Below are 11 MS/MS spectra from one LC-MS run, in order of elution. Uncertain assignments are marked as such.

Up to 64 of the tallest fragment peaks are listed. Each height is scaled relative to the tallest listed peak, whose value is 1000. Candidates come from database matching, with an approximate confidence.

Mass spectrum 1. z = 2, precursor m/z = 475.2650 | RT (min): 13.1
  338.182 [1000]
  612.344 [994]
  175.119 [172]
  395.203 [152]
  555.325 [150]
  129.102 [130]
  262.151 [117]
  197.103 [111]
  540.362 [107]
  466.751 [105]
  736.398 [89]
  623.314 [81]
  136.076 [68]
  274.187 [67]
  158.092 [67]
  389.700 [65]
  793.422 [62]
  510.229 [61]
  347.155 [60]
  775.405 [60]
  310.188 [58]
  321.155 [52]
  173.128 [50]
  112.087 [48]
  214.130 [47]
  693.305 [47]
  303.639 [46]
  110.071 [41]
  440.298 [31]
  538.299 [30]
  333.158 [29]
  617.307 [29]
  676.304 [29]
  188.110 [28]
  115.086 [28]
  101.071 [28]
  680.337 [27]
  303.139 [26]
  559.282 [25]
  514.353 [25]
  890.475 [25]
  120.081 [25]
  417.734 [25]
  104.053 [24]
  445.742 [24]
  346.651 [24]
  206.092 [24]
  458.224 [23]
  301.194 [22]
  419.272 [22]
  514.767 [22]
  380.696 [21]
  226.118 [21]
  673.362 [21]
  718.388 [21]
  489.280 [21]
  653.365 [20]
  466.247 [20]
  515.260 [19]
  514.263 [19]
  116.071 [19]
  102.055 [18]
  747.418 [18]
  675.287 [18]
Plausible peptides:
- GRIIGDYR (confidence 0.99)
Mods: none
Calculated mass: 948.5141 Da
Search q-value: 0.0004
Fragment matches: {"y2": 338.182, "b6": 612.344, "y1": 175.119, "b2-NH3": 197.103, "parent-NH3++": 466.751, "y6": 736.398, "y5": 623.314, "imm(Y)": 136.076, "y1-NH3": 158.092, "y4": 510.229, "b7": 775.405, "b3-NH3": 310.188, "y2-NH3": 321.155, "imm(R-NH3)": 112.087, "b2": 214.130, "b4": 440.298, "y6-H2O": 718.388, "a7": 747.418}

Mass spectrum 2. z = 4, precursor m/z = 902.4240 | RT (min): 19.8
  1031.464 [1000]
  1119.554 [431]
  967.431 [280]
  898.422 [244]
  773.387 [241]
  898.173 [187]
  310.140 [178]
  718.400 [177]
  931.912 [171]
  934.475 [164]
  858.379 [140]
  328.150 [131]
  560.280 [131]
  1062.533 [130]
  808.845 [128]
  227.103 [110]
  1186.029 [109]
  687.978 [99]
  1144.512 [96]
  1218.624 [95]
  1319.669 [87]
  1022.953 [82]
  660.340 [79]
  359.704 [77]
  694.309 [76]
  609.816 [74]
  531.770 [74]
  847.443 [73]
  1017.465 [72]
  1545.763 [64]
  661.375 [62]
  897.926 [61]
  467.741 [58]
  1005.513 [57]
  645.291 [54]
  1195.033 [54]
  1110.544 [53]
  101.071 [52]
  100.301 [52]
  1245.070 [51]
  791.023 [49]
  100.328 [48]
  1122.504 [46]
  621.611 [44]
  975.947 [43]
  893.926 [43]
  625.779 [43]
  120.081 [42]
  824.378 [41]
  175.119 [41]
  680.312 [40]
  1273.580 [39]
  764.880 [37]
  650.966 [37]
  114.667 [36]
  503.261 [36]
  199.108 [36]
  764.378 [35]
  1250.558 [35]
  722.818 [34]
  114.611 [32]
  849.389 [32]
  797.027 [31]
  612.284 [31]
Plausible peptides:
- NAEQQERHEQHGGDVFAQPETVGGASEGPFNKR (confidence 0.99)
Mods: none
Calculated mass: 3605.6632 Da
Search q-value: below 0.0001
Fragment matches: {"b18++": 1031.464, "y11": 1119.554, "b17++": 967.431, "parent-NH3++++ 13C": 898.422, "y15++": 773.387, "parent-NH3++++": 898.173, "int PET-H2O": 310.140, "y6": 718.400, "b16++": 931.912, "y8": 934.475, "b15++": 858.379, "int PET": 328.150, "y11++": 560.280, "y10": 1062.533, "b14++": 808.845, "int PE": 227.103, "b21-H2O++": 1186.029, "b18+++": 687.978, "b20++": 1144.512, "y12": 1218.624, "y13": 1319.669, "b18-NH3++": 1022.953, "y13++": 660.340, "y6++": 359.704, "b11++": 694.309, "y12++": 609.816, "y10++": 531.770, "y7": 847.443, "y15": 1545.763, "y5": 661.375, "parent-H2O++++": 897.926, "y8++": 467.741, "y9": 1005.513, "b17+++": 645.291, "b21++": 1195.033, "y22++": 1110.544, "imm(Q)": 101.071, "b9": 1122.504, "b16+++": 621.611, "b10++": 625.779, "imm(F)": 120.081, "y1": 175.119, "y15-NH3++": 764.880, "y9++": 503.261, "int PE-CO": 199.108, "y15-H2O++": 764.378, "b10": 1250.558, "b12++": 722.818, "b21+++": 797.027}

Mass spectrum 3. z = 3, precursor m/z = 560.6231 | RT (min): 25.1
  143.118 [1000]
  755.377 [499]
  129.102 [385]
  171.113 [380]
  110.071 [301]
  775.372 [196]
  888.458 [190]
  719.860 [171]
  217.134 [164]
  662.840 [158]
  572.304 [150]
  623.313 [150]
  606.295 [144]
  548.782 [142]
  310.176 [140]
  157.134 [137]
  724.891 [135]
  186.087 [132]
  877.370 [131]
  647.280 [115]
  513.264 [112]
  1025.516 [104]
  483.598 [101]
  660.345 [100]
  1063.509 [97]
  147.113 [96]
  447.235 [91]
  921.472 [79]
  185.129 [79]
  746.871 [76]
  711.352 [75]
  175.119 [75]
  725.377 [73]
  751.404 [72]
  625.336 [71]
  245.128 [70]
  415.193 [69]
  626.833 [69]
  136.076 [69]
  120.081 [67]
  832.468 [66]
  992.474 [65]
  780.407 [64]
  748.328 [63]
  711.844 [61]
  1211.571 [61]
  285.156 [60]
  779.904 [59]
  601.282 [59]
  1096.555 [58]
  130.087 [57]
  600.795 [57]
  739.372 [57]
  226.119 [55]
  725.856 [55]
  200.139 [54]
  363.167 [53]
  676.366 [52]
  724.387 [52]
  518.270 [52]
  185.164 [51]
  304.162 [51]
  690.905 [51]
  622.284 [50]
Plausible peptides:
- GLANLDAHLDAAAHYK (confidence 0.99)
Mods: none
Calculated mass: 1678.8427 Da
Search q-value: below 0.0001
Fragment matches: {"a2": 143.118, "y14++": 755.377, "y1-H2O": 129.102, "b2": 171.113, "imm(H)": 110.071, "y7": 775.372, "y8": 888.458, "y13++": 719.860, "y12++": 662.840, "y11++": 606.295, "y10++": 548.782, "y2": 310.176, "int LA-CO": 157.134, "int AN": 186.087, "y9++": 513.264, "y9": 1025.516, "y6": 660.345, "y1": 147.113, "y3": 447.235, "int LA": 185.129, "y14-NH3++": 746.871, "y13-NH3++": 711.352, "imm(Y)": 136.076, "y11": 1211.571, "y10": 1096.555, "y1-NH3": 130.087, "y4": 518.270}

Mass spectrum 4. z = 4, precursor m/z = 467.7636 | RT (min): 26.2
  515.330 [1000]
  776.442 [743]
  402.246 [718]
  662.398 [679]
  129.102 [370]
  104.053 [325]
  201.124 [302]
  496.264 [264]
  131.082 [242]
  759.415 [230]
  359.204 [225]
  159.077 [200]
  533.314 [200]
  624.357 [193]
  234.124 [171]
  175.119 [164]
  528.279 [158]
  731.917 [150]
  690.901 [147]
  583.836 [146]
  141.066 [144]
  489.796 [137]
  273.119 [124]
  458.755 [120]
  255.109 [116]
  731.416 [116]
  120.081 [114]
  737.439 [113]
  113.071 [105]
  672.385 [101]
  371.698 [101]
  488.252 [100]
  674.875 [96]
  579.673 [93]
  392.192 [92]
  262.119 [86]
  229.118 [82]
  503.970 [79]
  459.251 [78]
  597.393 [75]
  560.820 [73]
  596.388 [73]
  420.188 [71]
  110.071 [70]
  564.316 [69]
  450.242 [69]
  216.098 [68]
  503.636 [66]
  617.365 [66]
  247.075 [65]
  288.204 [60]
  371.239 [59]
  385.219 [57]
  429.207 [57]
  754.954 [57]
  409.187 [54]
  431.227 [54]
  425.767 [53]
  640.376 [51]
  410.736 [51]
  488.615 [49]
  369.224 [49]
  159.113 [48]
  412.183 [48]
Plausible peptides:
- MDIKTLTSGALIKHPSR (confidence 0.90)
Mods: none
Calculated mass: 1867.0350 Da
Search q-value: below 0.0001
Fragment matches: {"imm(M)": 104.053, "y4": 496.264, "y3": 359.204, "y10++": 533.314, "y5": 624.357, "y1": 175.119, "y13++": 690.901, "y11++": 583.836, "y9++": 489.796, "y6": 737.439, "b4": 488.252, "y16+++": 579.673, "y14+++ 13C": 503.970, "imm(H)": 110.071, "int SGA": 216.098, "y14+++": 503.636, "b2": 247.075, "y14++": 754.954, "y7++": 425.767, "y12++": 640.376, "y6++": 369.224}
Probably co-isolated: KGENVIDILDLHEKEPKPVR (5+), giving y3 371.239, b4 429.207, b5 528.279, y5 596.388

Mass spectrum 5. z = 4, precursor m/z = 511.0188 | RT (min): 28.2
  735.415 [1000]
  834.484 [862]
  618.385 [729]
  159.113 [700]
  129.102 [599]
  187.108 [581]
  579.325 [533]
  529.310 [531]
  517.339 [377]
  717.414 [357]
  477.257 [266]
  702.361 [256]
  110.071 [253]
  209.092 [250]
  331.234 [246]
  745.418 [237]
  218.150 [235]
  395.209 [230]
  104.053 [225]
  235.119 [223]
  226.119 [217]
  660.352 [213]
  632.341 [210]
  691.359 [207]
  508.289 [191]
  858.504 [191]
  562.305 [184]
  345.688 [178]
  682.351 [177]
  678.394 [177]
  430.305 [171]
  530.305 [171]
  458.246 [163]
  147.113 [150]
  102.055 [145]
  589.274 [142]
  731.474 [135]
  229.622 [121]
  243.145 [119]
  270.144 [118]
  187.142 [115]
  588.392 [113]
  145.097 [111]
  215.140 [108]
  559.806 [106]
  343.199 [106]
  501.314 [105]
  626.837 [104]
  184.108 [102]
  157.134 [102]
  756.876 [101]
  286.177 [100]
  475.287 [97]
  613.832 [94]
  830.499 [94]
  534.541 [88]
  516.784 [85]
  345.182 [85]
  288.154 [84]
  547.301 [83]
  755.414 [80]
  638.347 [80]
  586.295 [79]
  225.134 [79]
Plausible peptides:
- TRSLAMEEGAHLLGRTEIG (confidence 0.90)
Mods: none
Calculated mass: 2040.0422 Da
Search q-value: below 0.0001
Fragment matches: {"b5": 529.310, "imm(H)": 110.071, "y7": 745.418, "imm(M)": 104.053, "b6": 660.352, "y6": 632.341, "y13++": 691.359, "y8": 858.504, "y11++": 562.305, "y13-H2O++": 682.351, "imm(E)": 102.055, "a5": 501.314, "y12++": 626.837, "y14++": 756.876, "b3": 345.182}
Probably co-isolated: SVVGVALGYR (2+), giving b2 187.108, b3 286.177, b4 343.199, y4 508.289, y5 579.325, y6 678.394, y7 735.415, y8 834.484

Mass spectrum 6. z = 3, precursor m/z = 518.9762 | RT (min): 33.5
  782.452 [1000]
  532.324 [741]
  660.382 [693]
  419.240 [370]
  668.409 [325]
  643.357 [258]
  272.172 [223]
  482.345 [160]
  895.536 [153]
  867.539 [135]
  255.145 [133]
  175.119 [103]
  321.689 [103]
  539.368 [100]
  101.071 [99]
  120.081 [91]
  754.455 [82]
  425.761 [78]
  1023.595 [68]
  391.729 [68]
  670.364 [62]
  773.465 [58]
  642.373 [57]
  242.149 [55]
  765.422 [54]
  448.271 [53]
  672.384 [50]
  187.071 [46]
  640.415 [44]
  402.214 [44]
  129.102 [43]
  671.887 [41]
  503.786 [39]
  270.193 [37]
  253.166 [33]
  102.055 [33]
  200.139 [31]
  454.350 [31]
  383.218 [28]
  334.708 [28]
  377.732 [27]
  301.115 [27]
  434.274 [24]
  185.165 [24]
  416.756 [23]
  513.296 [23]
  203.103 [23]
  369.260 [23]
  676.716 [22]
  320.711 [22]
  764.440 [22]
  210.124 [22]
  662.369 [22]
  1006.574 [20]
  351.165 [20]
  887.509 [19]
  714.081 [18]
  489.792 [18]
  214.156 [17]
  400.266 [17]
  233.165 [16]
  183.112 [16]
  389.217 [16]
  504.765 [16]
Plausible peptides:
- LRVIGENIQLFPR (confidence 0.99)
Mods: none
Calculated mass: 1553.9042 Da
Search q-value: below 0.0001
Fragment matches: {"b7": 782.452, "y4": 532.324, "y5": 660.382, "y3": 419.240, "b6": 668.409, "y2": 272.172, "b4": 482.345, "b8": 895.536, "a8": 867.539, "y2-NH3": 255.145, "y1": 175.119, "b5": 539.368, "imm(Q)": 101.071, "imm(F)": 120.081, "a7": 754.455, "b9": 1023.595, "b7++": 391.729, "y6": 773.465, "b11++": 642.373, "int IQ": 242.149, "b7-NH3": 765.422, "b8++": 448.271, "int GE": 187.071, "a6": 640.415, "y3-NH3": 402.214, "b9-NH3++": 503.786, "b2": 270.193, "b2-NH3": 253.166, "imm(E)": 102.055, "a4": 454.350, "b7-NH3++": 383.218, "b6++": 334.708, "int GEN": 301.115, "parent-NH3+++": 513.296, "b3": 369.260, "b7-H2O": 764.440, "y3++": 210.124, "b9-NH3": 1006.574, "y7": 887.509, "int IQ-CO": 214.156, "b4-NH3++": 233.165, "int QLF": 389.217}

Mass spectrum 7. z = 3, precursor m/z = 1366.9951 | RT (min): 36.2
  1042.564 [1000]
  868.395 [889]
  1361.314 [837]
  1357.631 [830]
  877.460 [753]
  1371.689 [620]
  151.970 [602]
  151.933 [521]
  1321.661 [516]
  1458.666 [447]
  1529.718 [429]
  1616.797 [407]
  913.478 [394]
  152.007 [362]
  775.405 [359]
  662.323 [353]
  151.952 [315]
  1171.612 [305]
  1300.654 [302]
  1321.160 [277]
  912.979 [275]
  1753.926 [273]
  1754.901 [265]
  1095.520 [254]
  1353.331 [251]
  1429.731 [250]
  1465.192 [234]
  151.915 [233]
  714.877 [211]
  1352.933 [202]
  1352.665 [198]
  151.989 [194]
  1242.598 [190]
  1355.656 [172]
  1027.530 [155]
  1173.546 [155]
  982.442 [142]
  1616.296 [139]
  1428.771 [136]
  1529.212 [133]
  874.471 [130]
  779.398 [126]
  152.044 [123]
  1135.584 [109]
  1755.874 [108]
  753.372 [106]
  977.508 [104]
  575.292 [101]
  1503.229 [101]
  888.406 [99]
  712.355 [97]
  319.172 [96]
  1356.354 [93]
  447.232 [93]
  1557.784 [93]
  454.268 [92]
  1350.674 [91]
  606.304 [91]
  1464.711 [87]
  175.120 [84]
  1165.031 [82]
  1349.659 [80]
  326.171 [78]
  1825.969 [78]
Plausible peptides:
- RTNSFFDNLFDTPSTSSQTQAPVEKEEPAVLSQQSGR (confidence 0.99)
Mods: none
Calculated mass: 4097.9566 Da
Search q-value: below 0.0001
Fragment matches: {"y10": 1042.564, "b7": 868.395, "parent-NH3+++": 1361.314, "b11": 1357.631, "y16++": 877.460, "y26++": 1371.689, "y25++ 13C": 1321.661, "b12": 1458.666, "b27++ 13C": 1529.718, "y30++ 13C": 1616.797, "y17++ 13C": 913.478, "y7": 775.405, "y6": 662.323, "y11": 1171.612, "y12": 1300.654, "y25++": 1321.160, "y17++": 912.979, "y16": 1753.926, "b9": 1095.520, "y13++": 714.877, "b10": 1242.598, "y19++": 1027.530, "b21++": 1173.546, "b8": 982.442, "y30++": 1616.296, "b27++": 1529.212, "y8": 874.471, "y14++": 779.398, "b6": 753.372, "y5": 575.292, "int PVEKEE": 712.355, "y3": 319.172, "y4": 447.232, "y14": 1557.784, "int PVEK": 454.268, "b5": 606.304, "b26++": 1464.711, "y1": 175.120, "b21-NH3++": 1165.031, "int PVE": 326.171}

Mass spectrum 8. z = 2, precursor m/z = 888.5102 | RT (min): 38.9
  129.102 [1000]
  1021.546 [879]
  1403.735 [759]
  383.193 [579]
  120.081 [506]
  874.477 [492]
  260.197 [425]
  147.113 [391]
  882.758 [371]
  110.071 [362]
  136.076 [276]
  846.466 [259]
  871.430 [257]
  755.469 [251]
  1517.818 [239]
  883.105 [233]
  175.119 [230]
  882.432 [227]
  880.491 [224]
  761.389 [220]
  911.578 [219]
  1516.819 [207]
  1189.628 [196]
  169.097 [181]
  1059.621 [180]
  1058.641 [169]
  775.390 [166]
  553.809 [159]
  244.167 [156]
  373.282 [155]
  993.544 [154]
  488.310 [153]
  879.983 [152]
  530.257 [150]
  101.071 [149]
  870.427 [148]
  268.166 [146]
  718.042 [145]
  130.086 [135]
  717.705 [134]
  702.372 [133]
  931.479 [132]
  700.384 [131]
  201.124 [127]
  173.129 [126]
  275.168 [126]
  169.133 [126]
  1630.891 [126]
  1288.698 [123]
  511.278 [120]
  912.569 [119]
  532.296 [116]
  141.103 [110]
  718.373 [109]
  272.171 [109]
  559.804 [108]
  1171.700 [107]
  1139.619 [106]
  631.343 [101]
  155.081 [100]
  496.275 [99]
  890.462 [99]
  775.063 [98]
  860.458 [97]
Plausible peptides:
- RIAEQYIFPAVDILK (confidence 0.99)
Mods: none
Calculated mass: 1774.9982 Da
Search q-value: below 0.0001
Fragment matches: {"y1-H2O": 129.102, "b8": 1021.546, "b12": 1403.735, "int PAVD": 383.193, "imm(F)": 120.081, "b7": 874.477, "y2": 260.197, "y1": 147.113, "imm(Y)": 136.076, "y7": 755.469, "b13 13C": 1517.818, "b6": 761.389, "b13": 1516.819, "b10": 1189.628, "int PA": 169.097, "y3": 373.282, "y4": 488.310, "imm(Q)": 101.071, "int PAV": 268.166, "y1-NH3": 130.086, "b12++": 702.372, "b11": 1288.698, "b8++": 511.278, "int PA-CO": 141.103, "b9++": 559.804, "int PAVDI": 496.275}

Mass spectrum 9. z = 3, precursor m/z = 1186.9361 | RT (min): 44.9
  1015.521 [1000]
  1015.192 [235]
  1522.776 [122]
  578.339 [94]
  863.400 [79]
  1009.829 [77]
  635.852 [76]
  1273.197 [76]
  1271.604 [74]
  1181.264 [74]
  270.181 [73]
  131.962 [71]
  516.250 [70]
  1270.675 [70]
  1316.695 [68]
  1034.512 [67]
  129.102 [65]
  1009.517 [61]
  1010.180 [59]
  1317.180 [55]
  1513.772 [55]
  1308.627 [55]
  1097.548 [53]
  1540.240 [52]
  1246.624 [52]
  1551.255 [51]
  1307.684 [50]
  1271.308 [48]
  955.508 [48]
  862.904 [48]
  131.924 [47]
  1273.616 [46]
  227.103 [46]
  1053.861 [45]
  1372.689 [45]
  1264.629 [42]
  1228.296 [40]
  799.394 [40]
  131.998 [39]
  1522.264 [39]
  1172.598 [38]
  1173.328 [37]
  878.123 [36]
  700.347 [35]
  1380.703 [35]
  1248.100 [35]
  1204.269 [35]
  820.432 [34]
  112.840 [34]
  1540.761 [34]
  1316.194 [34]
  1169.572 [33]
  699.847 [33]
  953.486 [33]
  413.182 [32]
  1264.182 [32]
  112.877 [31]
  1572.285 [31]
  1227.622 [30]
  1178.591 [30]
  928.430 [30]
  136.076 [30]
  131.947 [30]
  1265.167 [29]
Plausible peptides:
- VGLMDPWESPYYIILNANPDDRTPRVQVGSR (confidence 0.60)
Fragment matches: {"y26++ 13C": 1522.776, "y10++": 578.339, "y11++": 635.852, "b22-H2O++": 1271.604, "parent-NH3+++": 1181.264, "b3": 270.181, "b5": 516.250, "y11": 1270.675, "y23++ 13C": 1316.695, "a2": 129.102, "y26-NH3++": 1513.772, "y23-NH3++": 1307.684, "b7": 799.394, "y26++": 1522.264, "y24++": 1380.703, "y23++": 1316.194, "int PWE": 413.182, "b8": 928.430, "imm(Y)": 136.076}

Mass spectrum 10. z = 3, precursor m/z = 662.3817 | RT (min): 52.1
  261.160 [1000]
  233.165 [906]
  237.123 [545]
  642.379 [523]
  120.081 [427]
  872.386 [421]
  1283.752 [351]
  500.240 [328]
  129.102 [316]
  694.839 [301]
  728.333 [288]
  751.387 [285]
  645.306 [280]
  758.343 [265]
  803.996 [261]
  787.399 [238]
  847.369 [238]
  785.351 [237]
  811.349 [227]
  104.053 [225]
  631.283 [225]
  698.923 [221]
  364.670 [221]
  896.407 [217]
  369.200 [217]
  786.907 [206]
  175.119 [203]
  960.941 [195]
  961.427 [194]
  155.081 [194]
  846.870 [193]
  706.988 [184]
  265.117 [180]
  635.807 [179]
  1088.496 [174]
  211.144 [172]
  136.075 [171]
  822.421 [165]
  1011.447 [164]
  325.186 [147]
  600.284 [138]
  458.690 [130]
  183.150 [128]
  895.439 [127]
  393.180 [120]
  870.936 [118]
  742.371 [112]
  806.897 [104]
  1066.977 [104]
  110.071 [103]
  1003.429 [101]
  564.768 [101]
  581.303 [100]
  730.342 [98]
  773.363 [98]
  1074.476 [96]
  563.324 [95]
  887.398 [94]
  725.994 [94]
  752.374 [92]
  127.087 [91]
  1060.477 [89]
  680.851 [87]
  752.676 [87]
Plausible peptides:
- TYNPLLPQIEKLVAVMR (confidence 0.90)
Mods: none
Calculated mass: 1984.1180 Da
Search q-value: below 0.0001
Fragment matches: {"a2": 237.123, "y11++": 642.379, "y11": 1283.752, "y14++": 803.996, "imm(M)": 104.053, "y12++": 698.923, "y1": 175.119, "b2": 265.117, "imm(Y)": 136.075}

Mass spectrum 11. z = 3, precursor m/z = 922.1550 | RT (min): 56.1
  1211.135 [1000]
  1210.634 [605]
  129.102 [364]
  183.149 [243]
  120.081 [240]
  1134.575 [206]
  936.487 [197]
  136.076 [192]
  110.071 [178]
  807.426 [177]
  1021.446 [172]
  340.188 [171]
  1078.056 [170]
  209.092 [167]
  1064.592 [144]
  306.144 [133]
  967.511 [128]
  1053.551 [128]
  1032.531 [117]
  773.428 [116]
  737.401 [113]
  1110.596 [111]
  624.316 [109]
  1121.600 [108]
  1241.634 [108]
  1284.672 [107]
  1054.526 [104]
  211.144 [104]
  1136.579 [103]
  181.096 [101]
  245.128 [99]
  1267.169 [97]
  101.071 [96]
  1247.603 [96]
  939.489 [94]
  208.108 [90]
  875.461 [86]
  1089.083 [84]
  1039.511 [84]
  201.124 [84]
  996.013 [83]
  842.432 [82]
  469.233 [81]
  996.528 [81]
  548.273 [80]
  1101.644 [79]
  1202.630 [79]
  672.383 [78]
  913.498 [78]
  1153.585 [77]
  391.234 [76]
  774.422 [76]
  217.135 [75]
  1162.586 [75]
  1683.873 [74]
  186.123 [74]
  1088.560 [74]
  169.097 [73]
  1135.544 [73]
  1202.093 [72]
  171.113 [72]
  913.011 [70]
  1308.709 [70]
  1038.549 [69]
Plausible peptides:
- LGIDFLDLQTTDNFMPPLRALFAR (confidence 0.90)
Mods: none
Calculated mass: 2763.4418 Da
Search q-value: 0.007
Fragment matches: {"imm(F)": 120.081, "y18++": 1053.551, "imm(Q)": 101.071, "y16++": 939.489, "y15++": 875.461, "y17++": 996.013, "y13++": 774.422, "b2": 171.113}

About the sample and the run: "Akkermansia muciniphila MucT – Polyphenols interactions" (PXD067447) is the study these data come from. The sample derives from Akkermansia muciniphila ATCC BAA-835. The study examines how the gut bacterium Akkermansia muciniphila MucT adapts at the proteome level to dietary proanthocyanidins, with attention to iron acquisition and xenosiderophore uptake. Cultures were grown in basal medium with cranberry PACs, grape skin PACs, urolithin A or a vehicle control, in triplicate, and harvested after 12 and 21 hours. Sample details: strain: MucT (ATCC BAA-835); material: cells; medium: basal medium; treatment: vehicle control; time: 21 h. Protease: trypsin. Acquisition details: instrument Orbitrap Exploris 480, fragmentation HCD.